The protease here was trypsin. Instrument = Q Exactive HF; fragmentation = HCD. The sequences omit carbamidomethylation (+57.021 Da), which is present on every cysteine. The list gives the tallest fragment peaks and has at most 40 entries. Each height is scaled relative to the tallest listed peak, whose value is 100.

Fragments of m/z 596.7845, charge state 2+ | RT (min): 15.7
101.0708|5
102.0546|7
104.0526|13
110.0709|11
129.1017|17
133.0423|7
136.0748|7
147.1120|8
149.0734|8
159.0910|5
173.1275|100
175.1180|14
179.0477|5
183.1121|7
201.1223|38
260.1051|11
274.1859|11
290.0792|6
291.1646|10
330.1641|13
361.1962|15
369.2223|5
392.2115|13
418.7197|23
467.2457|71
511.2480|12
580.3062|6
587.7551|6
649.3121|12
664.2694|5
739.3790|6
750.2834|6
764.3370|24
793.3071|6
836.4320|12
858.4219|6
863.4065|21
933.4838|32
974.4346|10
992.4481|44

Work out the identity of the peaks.
101.07: imm(Q)
102.05: imm(E)
129.10: y1-H2O
147.11: y1
173.13: a2
183.11: b2-H2O
201.12: b2
291.16: y3
330.16: b3
392.21: y4
649.31: y6
764.34: y7
863.41: y8
974.43: y9-H2O
992.45: y9

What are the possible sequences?
SIEVDEQTSGK
ID confidence: 0.99